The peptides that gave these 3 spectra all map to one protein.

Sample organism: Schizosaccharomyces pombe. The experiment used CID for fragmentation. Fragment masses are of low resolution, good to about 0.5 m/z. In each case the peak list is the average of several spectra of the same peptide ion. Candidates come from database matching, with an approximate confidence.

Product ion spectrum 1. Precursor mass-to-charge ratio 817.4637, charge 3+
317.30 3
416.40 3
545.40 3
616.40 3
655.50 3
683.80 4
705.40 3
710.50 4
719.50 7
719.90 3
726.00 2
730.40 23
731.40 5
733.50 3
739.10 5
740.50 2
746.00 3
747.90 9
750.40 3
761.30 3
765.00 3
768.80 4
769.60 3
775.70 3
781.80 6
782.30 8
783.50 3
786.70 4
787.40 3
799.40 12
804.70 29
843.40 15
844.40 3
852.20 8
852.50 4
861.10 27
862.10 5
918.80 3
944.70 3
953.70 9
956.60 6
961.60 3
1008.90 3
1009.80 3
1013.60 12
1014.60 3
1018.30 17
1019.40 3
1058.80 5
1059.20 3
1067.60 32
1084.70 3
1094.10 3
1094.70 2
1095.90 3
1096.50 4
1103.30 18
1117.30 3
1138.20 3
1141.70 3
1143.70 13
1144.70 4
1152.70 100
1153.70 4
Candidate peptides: {"FVSLVHNTVLGAAGAGILNAEVAVK": 0.99}
What each peak is:
317.30	y3
416.40	y4
545.40	y5
616.40	y6
730.40	y7
731.40	y7 iso1
747.90	b16²⁺
804.70	b17²⁺
843.40	y8
844.40	y8 iso1
861.10	b18²⁺
953.70	b20²⁺
956.60	y9
1013.60	y10
1014.60	y10 iso1
1018.30	b21²⁺
1067.60	b22²⁺
1084.70	y11
1103.30	b23²⁺
1141.70	y12

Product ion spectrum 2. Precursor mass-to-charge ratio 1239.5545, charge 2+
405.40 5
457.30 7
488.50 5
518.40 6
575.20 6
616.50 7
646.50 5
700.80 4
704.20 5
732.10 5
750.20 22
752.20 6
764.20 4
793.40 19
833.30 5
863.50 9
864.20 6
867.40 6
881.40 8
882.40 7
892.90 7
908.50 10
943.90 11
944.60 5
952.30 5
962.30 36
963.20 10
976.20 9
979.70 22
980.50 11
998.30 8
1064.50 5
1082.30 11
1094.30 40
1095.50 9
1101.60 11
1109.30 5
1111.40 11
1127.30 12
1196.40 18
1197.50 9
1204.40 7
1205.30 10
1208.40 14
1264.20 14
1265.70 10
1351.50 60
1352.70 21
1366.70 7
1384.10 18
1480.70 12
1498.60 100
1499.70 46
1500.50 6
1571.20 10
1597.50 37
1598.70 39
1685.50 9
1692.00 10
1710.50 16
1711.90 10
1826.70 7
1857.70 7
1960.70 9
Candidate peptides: {"EFSEC[Carbamidomethyl]DIVFSGLDADFAGEIEK": 0.99}
What each peak is:
518.40	y4
575.20	y5
750.20	b6-H2O
793.40	y7
864.20	b7-NH3
881.40	b7
908.50	y8
952.30	a8
962.30	b8-H2O
963.20	b8-H2O iso1
1094.30	y10
1095.50	y10 iso1
1101.60	y20²⁺
1109.30	b9-H2O
1127.30	b9
1196.40	b10-H2O
1197.50	b10-H2O iso1
1264.20	y12
1351.50	y13
1352.70	y13 iso1
1480.70	y14-H2O
1498.60	y14
1499.70	y14 iso1
1597.50	y15
1598.70	y15 iso1
1685.50	b15
1710.50	y16
1960.70	b18

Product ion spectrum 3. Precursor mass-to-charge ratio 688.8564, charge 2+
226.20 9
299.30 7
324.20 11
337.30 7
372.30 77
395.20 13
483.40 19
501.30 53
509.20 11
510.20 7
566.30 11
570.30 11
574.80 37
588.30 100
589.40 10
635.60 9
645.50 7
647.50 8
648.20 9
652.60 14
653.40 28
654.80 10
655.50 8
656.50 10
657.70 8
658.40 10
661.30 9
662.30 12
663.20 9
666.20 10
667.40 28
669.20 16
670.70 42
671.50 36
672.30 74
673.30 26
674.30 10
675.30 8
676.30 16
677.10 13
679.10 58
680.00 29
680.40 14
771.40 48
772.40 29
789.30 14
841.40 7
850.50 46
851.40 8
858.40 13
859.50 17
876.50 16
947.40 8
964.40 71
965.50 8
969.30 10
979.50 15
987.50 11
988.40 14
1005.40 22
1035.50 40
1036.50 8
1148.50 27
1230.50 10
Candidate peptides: {"EVLANYVSEPQK": 0.99}
What each peak is:
324.20	b3-H2O
372.30	y3
395.20	b4-H2O
501.30	y4
509.20	b5-H2O
570.30	y5-H2O
574.80	y10²⁺
588.30	y5
589.40	y5 iso1
672.30	b6-H2O
771.40	b7-H2O
789.30	b7
850.50	y7
851.40	y7 iso1
858.40	b8-H2O
859.50	b8-NH3
876.50	b8
947.40	y8-NH3
964.40	y8
965.50	y8 iso1
987.50	b9-H2O
988.40	b9-NH3
1005.40	b9
1035.50	y9
1036.50	y9 iso1
1148.50	y10
1230.50	b11

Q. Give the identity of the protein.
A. Aspartate-semialdehyde dehydrogenase (hom2, P78780).

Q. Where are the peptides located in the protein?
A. EFSECDIVFSGLDADFAGEIEK (73-94), EVLANYVSEPQK (267-278), FVSLVHNTVLGAAGAGILNAEVAVK (329-353).

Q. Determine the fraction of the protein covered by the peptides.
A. 59/357 residues (17%).